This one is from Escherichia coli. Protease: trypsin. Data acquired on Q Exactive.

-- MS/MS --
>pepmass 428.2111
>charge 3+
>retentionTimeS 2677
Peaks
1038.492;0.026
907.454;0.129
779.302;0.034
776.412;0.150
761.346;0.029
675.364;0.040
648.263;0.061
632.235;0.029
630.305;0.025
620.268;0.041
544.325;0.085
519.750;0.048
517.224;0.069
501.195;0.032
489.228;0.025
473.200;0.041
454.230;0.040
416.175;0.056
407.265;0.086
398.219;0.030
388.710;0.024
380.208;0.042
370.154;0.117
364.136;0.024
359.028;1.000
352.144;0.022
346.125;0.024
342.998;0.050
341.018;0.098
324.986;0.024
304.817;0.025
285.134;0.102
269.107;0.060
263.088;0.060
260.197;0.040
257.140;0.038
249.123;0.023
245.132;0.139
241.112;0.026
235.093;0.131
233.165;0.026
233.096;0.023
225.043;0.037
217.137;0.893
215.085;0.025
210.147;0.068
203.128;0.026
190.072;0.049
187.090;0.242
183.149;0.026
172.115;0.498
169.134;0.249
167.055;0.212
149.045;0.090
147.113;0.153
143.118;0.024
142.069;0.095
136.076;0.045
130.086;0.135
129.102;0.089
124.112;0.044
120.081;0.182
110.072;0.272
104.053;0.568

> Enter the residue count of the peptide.
10 residues long.

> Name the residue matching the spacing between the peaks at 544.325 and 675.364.
The spacing comes out at 131.039. That corresponds to methionine (M), residue mass 131.040.

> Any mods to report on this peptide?
No, none.

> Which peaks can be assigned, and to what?
a2	217.137
imm. M	104.053
imm. H	110.072
imm. F	120.081
y1	147.113
y6	776.412
b2	245.132
y1-NH3	130.086
MM-CO internal	235.093
y7	907.454
TMH internal	370.154
HF internal	285.134
y1-H2O	129.102
y3	407.265
y4	544.325
TMHF internal	517.224
MH internal	269.107
MM internal	263.088
MHF internal	416.175
y8^2	519.750
y2	260.197
y5	675.364
y7^2	454.230
HF-CO internal	257.140
MTMH internal	501.195
HFI internal	398.219
y8	1038.492
MH-CO internal	241.112
MT-H2O internal	215.085
MMT internal	364.136
MMT-H2O internal	346.125
y6^2	388.710
MT internal	233.096
TMH-H2O internal	352.144

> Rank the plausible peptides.
1) MIMMTMHFIK	secure

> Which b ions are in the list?
b2.

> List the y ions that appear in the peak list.
y1, y2, y3, y4, y5, y6, y7 and y8.

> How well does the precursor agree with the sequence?
With a calculated m/z of 428.2108, the error comes to +0.7 ppm.